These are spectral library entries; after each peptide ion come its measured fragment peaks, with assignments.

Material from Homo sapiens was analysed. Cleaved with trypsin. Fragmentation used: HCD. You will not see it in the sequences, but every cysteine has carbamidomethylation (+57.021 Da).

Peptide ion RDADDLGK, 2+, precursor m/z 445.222
129.10	109	y1-H2O
130.09	74	y1-NH3
147.11	103	y1
149.04	22	?
167.05	187	?
168.06	12	?
175.12	11	?
178.20	12	?
186.12	43	y2-H2O
187.11	18	y2-NH3
195.08	16	?
204.13	172	y2
223.06	27	?
225.04	47	?
230.11	21	?
258.14	11	?
272.13	11	b2
317.22	106	y3
324.99	14	?
332.19	25	?
341.02	30	?
343.00	47	?
343.17	11	b3
359.03	999	?
360.20	10	?
386.21	13	?
406.69	14	?
429.09	40	?
432.24	17	y4
436.22	12	precursor-H2O^2+
436.71	18	precursor-NH3^2+
441.17	16	b4-NH3
458.20	94	b4
475.23	12	?
501.24	26	?
555.22	12	b5-H2O
556.20	42	b5-NH3
573.23	472	b5
658.32	16	a6
661.35	57	?
686.31	67	b6
715.34	27	a7
743.33	96	b7
760.36	13	?
761.35	32	?
772.38	14	?
P(correct): 99%

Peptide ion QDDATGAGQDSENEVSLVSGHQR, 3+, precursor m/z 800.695
120.08	121	?
129.10	182	?
130.09	89	?
141.07	60	?
141.10	97	?
143.63	52	?
147.11	156	?
149.78	78	?
149.79	313	?
169.10	117	?
171.18	66	?
173.13	98	?
175.12	191	y1
178.19	532	?
186.09	98	int. GQ
199.07	60	?
215.14	73	?
216.10	101	a2
226.08	83	b2-H2O
226.16	62	?
227.07	102	b2-NH3
244.09	238	b2
244.16	183	?
269.12	68	?
284.09	94	?
301.11	78	int. GQD
302.10	73	?
303.18	129	y2
337.19	92	?
341.11	126	b3-H2O
342.09	276	b3-NH3
359.12	152	b3
385.13	129	?
412.14	79	b4-H2O
413.13	93	b4-NH3
430.16	88	b4
442.16	90	?
442.24	69	y8^2+
480.18	80	?
495.19	80	?
496.17	195	?
497.26	258	y4
512.22	72	?
513.19	117	b5-H2O
514.18	96	b5-NH3
553.19	178	?
579.84	163	?
584.29	702	y5
588.23	81	?
642.25	114	?
646.46	68	?
683.36	643	y6
784.40	77	?
796.44	314	y7
826.76	76	?
871.40	97	y16^2+
883.47	999	y8
935.94	135	?
982.54	387	y9
1225.64	199	y11
1442.71	93	?
1557.70	108	?
P(correct): 99%

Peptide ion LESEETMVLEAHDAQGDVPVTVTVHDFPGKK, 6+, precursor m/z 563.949
110.07	441	Imm-H
120.08	405	Imm-F
129.10	438	y1-H2O
130.09	186	y1-NH3
147.11	330	y1
166.06	146	?
169.13	786	int. VP-CO
173.13	433	int. VT-CO
185.17	289	int. VL-CO
197.13	456	int. VP
201.12	214	int. VT
203.12	248	?
213.16	164	int. VL
215.14	452	a2
217.08	185	int. ES
226.13	143	?
234.12	140	?
243.13	468	b2
251.15	686	?
283.18	204	int. PGK
298.18	256	int. PVT
330.16	139	b3
346.12	196	int. ESE
414.72	162	y7^2+
429.16	138	?
429.28	401	y4
441.20	132	b4-H2O
459.21	128	b4
465.25	150	?
475.94	203	?
507.24	194	?
514.78	231	y9^2+
576.35	320	y5
588.25	179	b5
614.84	792	y11^2+
637.30	158	?
653.31	136	?
654.32	146	?
662.32	564	?
664.37	262	y12^2+
671.29	372	b6-H2O
689.30	264	b6
691.38	275	y6
695.27	192	?
712.90	999	y13^2+
765.35	132	?
777.35	329	?
800.40	134	?
802.33	179	b7-H2O
807.30	146	?
820.34	205	b7
824.32	404	?
828.43	569	y7
849.44	164	?
872.55	174	?
876.42	525	?
919.40	126	b8
920.39	132	?
927.50	200	y8
937.40	757	?
1028.56	476	y9
1036.47	593	?
1167.52	130	?
1228.66	272	y11
P(correct): 99%